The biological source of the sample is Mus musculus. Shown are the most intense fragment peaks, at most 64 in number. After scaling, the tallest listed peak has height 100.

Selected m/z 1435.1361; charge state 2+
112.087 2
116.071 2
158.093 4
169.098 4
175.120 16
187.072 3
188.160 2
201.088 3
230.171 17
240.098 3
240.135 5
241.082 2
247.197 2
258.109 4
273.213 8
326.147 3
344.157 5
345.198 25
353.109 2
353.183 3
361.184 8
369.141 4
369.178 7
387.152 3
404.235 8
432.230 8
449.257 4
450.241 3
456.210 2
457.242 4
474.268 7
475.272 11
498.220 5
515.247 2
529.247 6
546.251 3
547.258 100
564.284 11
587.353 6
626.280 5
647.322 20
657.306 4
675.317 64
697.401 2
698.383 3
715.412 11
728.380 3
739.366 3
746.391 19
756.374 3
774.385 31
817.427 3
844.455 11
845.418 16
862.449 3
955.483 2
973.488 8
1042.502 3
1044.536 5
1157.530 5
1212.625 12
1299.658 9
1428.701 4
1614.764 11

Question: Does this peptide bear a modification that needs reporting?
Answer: Yes. Modification entry: a TMT 6/10/11-plex tag on the N-terminus and phosphorylation on S8.

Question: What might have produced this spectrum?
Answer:
* [TMT6plex]-DSDQVAQS[Phospho]DGEESPAAEEQLLGER: near certain

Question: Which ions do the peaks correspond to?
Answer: 112.087 imm. R-NH3; 158.093 y1-NH3+; 169.098 int(PA); 175.120 y1+; 187.072 int(GE); 201.088 int(AE); 230.171 cleaved tag; 240.098 int(EQ-H2O); 240.135 int(PAA); 258.109 int(EQ); 344.157 y3-NH3+; 345.198 b1+; 361.184 y3+; 369.141 int(EEQ-H2O); 369.178 int(PAAE); 387.152 int(EEQ); 404.235 a2+; 432.230 b2+; 457.242 y4-NH3+; 474.268 y4+; 498.220 int(PAAEE); 529.247 b3-H2O+; 547.258 b3+; 587.353 y5+; 626.280 int(PAAEEQ); 647.322 a4+; 657.306 b4-H2O+; 675.317 b4+; 697.401 y6-H2O+; 698.383 y6-NH3+; 715.412 y6+; 746.391 a5+; 756.374 b5-H2O+; 774.385 b5+; 817.427 a6+; 844.455 y7+; 845.418 b6+; 973.488 b7+; 1042.502 b8-H3PO4+; 1044.536 y9+; 1157.530 b9-H3PO4+; 1212.625 y11+; 1299.658 y12+; 1428.701 y13+; 1614.764 y15+

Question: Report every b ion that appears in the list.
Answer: b1, b2, b3, b4, b5, b6 and b7.